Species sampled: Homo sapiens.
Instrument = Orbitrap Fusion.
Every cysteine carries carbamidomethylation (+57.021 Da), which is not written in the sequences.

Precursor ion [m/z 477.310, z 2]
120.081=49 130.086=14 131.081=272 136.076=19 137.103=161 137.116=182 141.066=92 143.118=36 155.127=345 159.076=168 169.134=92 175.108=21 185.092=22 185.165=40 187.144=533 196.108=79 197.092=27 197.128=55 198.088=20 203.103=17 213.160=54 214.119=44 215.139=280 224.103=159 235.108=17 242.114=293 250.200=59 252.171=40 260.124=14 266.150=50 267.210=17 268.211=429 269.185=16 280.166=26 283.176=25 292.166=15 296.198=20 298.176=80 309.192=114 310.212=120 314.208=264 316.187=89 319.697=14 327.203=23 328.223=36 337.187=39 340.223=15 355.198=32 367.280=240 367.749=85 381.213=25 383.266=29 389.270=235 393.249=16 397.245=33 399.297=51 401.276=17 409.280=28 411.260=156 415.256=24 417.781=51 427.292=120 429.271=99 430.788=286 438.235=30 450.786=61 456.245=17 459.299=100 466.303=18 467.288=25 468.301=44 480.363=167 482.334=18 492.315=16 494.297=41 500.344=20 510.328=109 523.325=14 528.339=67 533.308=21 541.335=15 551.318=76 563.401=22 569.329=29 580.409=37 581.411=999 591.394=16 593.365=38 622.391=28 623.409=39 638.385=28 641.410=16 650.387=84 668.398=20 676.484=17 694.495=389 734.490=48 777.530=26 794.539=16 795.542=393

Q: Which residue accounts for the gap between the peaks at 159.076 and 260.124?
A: A gap of 101.048 fits threonine (T), residue mass 101.048.

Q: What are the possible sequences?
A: GTTITLVLK(+8.01), probability 99%

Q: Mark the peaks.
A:
- a2, 131.081
- y1-H2O, 137.116
- b2-H2O, 141.066
- y1, 155.127
- b2, 159.076
- internal TT-CO, 175.108
- internal TT-H2O, 185.092
- internal LV-CO, 185.165
- internal TI-CO, 187.144
- internal TI-H2O, 197.128
- internal TT, 203.103
- internal LV, 213.160
- internal TI, 215.139
- b3-H2O, 242.114
- y2-H2O, 250.200
- b3, 260.124
- y2, 268.211
- internal TLV-H2O, 296.198
- internal TTI-H2O, 298.176
- internal ITL-H2O, 310.212
- internal TLV, 314.208
- internal TTI, 316.187
- internal ITL, 328.223
- b4-H2O, 355.198
- y3, 367.280
- y7-H2O^2+, 389.270
- internal ITLV, 427.292
- internal TITL, 429.271
- b5-H2O, 456.245
- parent-H2O^2+, 468.301
- y4, 480.363
- y5-H2O, 563.401
- b6-H2O, 569.329
- y5, 581.411
- b7-H2O, 668.398
- y6-H2O, 676.484
- y6, 694.495
- y7-H2O, 777.530
- y7, 795.542

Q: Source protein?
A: Endoplasmin (HSP90B1, P14625), residues 244 to 252.

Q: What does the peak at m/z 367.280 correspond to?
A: The ion observed at m/z 367.280 is y3. It represents the last 3 residues (VLK), charge 1+.